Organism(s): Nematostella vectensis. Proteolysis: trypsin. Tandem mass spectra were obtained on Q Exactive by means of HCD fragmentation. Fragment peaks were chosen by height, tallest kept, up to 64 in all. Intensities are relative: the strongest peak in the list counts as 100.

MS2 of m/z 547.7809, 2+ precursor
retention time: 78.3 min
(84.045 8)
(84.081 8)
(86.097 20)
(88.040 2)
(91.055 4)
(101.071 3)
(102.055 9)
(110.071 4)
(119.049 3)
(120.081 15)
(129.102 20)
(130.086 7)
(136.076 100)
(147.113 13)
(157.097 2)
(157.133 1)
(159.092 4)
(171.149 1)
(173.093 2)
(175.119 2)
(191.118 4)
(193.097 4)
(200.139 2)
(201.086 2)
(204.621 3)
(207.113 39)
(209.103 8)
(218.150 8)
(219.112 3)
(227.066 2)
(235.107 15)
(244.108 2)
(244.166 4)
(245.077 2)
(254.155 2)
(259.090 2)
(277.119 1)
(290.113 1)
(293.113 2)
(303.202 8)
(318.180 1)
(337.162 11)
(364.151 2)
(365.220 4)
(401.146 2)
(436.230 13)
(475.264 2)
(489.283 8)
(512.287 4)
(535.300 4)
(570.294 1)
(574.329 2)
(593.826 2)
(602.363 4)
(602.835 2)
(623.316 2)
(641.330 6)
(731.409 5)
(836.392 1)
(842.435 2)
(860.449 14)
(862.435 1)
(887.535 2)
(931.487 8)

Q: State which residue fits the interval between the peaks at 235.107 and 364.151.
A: The spacing comes out at 129.044. That corresponds to glutamate (E), residue mass 129.043.

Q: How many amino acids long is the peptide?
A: 9 amino acid residues.

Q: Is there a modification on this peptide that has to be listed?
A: No, none to report.

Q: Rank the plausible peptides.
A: YAEEIWGVK
Estimated confidence: 0.99
Also possible: -

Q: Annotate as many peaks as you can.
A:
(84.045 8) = E-H2O immonium
(84.081 8) = K-NH3 immonium
(86.097 20) = L/I immonium
(88.040 2) = unknown
(91.055 4) = unknown
(101.071 3) = unknown
(102.055 9) = E immonium
(110.071 4) = unknown
(119.049 3) = unknown
(120.081 15) = unknown
(129.102 20) = y1-H2O
(130.086 7) = y1-NH3
(136.076 100) = Y immonium
(147.113 13) = y1
(157.097 2) = internal GV
(157.133 1) = unknown
(159.092 4) = W immonium
(171.149 1) = unknown
(173.093 2) = internal AE-CO
(175.119 2) = unknown
(191.118 4) = unknown
(193.097 4) = unknown
(200.139 2) = unknown
(201.086 2) = internal AE
(204.621 3) = unknown
(207.113 39) = a2
(209.103 8) = unknown
(218.150 8) = unknown
(219.112 3) = unknown
(227.066 2) = unknown
(235.107 15) = b2
(244.108 2) = internal WG
(244.166 4) = unknown
(245.077 2) = unknown
(254.155 2) = unknown
(259.090 2) = internal EE
(277.119 1) = unknown
(290.113 1) = unknown
(293.113 2) = unknown
(303.202 8) = y3
(318.180 1) = unknown
(337.162 11) = unknown
(364.151 2) = b3
(365.220 4) = unknown
(401.146 2) = unknown
(436.230 13) = unknown
(475.264 2) = unknown
(489.283 8) = y4
(512.287 4) = unknown
(535.300 4) = unknown
(570.294 1) = unknown
(574.329 2) = unknown
(593.826 2) = unknown
(602.363 4) = y5
(602.835 2) = unknown
(623.316 2) = unknown
(641.330 6) = unknown
(731.409 5) = y6
(836.392 1) = unknown
(842.435 2) = y7-H2O
(860.449 14) = y7
(862.435 1) = unknown
(887.535 2) = unknown
(931.487 8) = y8

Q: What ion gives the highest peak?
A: The ion Y immonium gives the peak at m/z 136.076; it corresponds to the immonium ion of tyrosine.

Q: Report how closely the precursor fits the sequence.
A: Calculated m/z 547.7795 implies an error of +2.6 ppm.